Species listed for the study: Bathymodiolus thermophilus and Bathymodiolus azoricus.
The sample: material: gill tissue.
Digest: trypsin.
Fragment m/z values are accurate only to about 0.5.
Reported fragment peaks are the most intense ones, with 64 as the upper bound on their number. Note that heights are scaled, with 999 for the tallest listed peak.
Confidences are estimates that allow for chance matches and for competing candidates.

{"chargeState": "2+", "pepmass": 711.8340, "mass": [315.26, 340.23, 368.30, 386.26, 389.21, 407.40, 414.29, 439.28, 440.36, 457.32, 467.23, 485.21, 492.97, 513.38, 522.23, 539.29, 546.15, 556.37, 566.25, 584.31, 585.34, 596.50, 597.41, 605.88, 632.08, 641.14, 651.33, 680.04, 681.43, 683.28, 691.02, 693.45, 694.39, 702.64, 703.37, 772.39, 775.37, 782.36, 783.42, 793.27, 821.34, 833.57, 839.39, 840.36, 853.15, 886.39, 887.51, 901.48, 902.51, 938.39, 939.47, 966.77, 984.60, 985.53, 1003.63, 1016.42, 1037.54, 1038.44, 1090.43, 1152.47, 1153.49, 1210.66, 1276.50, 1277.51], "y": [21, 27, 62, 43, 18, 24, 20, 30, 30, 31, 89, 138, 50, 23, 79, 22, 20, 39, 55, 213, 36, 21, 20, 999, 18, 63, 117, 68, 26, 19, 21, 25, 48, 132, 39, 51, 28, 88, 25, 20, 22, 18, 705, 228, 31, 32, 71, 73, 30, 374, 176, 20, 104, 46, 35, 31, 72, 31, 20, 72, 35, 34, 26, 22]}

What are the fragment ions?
[(368.30, "b5-H2O"), (386.26, "b5"), (389.21, "y3-H2O"), (457.32, "a6"), (467.23, "b6-H2O"), (485.21, "b6"), (522.23, "y4"), (566.25, "b7-H2O"), (584.31, "b7"), (585.34, "b7+i"), (651.33, "y5"), (702.64, "precursor-H2O^2"), (772.39, "b9"), (782.36, "y6"), (783.42, "y6+i"), (821.34, "y7-H2O"), (839.39, "y7"), (840.36, "y7+i"), (901.48, "b10"), (902.51, "b10+i"), (938.39, "y8"), (939.47, "y8+i"), (1016.42, "b11"), (1037.54, "y9"), (1038.44, "y9+i"), (1152.47, "y10"), (1153.49, "y10+i"), (1276.50, "b13"), (1277.51, "b13+i")]

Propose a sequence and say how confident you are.
AAGADVVGMEDLM[+15.9949]K [99%]

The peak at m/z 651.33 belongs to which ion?
m/z: 651.33 | Ion: y5 | Description: the last 5 residues (EDLMK), charge 1+

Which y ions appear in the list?
y4, y5, y6, y7, y8, y9 and y10.

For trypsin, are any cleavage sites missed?
The peptide contains none.

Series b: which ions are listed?
b5, b6, b7, b9, b10, b11 and b13.